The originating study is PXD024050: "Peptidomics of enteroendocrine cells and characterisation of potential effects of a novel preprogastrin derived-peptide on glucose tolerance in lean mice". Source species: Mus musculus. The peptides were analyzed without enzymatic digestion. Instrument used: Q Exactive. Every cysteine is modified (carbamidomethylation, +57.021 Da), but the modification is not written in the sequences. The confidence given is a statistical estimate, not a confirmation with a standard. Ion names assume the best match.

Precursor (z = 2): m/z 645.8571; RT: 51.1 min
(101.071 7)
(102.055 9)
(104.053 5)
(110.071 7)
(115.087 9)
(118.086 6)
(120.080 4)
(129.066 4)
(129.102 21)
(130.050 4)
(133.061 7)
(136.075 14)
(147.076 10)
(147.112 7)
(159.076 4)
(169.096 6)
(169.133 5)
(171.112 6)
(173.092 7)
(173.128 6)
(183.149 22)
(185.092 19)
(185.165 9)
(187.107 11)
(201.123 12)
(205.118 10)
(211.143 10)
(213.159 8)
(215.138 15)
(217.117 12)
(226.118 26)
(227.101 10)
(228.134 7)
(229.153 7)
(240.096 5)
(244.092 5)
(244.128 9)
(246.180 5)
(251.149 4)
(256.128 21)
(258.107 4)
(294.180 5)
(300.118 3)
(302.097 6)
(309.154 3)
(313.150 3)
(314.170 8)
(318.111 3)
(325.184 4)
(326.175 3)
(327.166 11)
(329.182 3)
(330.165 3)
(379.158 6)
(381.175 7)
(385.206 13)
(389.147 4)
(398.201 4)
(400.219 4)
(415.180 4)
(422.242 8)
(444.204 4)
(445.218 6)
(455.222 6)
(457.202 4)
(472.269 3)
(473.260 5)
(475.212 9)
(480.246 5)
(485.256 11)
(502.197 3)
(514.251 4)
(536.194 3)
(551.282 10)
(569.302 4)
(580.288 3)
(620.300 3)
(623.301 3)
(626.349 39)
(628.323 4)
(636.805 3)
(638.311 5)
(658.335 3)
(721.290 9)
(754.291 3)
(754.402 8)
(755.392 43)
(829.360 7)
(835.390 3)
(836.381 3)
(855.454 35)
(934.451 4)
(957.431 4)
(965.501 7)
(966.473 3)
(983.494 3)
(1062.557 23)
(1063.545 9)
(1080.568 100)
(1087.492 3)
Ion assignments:
147.112  y(1)
246.180  y(2)
626.349  y(6)
754.402  y(8)
855.454  y(9)
1080.568  y(11)
211.143  b(2)
129.102  y(1)-H2O
229.153  y(2)-NH3
965.501  y(10)-H2O
1062.557  y(11)-H2O
1063.545  y(11)-NH3
183.149  a(2)
226.118  int. GAP
309.154  int. PQT-H2O
327.166  int. PQT
381.175  int. PGPE
455.222  int. PQTGA
480.246  int. PGPEV
101.071  imm Q
102.055  imm E
Proposed peptide: PLPQTGAPGPEVK [very strong]
Mods: none; Formula: C58H95N15O18; Theoretical neutral mass: 1289.6980 Da; Mass error: +1.3 ppm; Explained intensity: 41%; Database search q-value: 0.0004; From protein: Exocyst complex component 3-like protein 4 (Exoc3l4, Q6DIA2); Location: 2-14; Observed mass: 1289.700 Da; Residues whose order the peaks leave open: P1-L2, P3-Q4, G6-A7, P8-E11